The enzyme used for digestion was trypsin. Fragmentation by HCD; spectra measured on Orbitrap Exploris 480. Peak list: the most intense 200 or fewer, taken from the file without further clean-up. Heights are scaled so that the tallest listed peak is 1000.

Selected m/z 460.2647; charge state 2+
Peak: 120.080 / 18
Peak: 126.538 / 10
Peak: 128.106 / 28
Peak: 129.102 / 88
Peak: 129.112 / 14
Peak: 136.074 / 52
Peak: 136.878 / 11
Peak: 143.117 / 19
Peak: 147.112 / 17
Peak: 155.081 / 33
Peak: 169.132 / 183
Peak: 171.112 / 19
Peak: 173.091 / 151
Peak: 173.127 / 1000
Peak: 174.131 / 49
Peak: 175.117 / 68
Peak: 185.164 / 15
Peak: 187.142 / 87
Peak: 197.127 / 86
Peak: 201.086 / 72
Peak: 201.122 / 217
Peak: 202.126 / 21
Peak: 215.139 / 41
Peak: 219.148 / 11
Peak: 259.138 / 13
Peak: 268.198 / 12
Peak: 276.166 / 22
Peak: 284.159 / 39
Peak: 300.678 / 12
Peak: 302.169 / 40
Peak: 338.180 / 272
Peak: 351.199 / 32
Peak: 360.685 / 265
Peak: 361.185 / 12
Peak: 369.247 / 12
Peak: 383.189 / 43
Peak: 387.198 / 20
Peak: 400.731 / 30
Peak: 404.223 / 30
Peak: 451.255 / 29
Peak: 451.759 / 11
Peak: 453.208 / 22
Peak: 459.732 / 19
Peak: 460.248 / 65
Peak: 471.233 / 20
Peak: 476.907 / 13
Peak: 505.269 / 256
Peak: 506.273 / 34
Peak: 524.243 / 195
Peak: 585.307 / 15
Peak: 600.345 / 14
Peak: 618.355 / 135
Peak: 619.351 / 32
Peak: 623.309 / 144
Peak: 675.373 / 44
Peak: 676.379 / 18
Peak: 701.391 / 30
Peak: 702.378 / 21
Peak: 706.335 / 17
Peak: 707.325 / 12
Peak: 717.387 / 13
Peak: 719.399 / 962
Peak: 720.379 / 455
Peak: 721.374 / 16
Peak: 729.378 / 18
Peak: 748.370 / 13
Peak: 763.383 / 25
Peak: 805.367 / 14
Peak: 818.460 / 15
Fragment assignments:
175.12	y1
276.17	y2
404.22	y3
505.27	y4
618.36	y5
719.40	y6
818.46	y7
201.12	b2
302.17	b3
259.14	y2-NH3
387.20	y3-NH3
600.35	y5-H2O
300.68	y5-H2O++
701.39	y6-H2O
702.38	y6-NH3
351.20	y6-H2O++
400.73	y7-H2O++
284.16	b3-H2O
173.13	a2
451.26	precursor-H2O++
187.14	internal TL-CO
197.13	internal TL-H2O
215.14	internal TL
129.11	imm R
174.13	a2 isotope
202.13	b2 isotope
451.76	precursor-H2O++ isotope
506.27	y4 isotope
Match: TVTLTQTR
Reliability: 99%
Precursor mass error: +1.5 ppm
Share of listed intensity explained: 57%